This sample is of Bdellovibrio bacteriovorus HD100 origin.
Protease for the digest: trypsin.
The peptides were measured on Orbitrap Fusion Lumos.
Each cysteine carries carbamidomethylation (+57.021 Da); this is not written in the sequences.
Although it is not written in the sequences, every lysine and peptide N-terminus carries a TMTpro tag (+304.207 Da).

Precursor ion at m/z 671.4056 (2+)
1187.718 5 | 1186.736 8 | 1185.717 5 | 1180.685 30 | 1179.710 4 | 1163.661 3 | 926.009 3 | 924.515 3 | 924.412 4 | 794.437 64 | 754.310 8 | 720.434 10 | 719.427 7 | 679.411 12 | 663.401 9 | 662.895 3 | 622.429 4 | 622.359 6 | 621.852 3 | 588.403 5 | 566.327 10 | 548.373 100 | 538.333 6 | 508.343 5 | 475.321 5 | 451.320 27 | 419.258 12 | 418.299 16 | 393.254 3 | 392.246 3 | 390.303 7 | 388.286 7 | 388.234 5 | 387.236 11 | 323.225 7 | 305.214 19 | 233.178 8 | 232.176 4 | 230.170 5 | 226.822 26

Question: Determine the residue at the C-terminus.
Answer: Lysine, i.e. K.

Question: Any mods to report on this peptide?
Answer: No, there is none to report.

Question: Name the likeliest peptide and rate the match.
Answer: LGFGDPK
Confidence: 0.99
Lower-ranked matches: none

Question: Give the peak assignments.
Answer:
cleaved tag	305.21
a1	390.30
b1	418.30
y1	451.32
b2	475.32
y2	548.37
prec-NH3++	662.90
y3	663.40
b4	679.41
b5	794.44
y6	924.52

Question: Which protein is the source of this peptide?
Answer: 3D domain-containing protein (Bd0599, Q6MQ82), residues 196 to 202.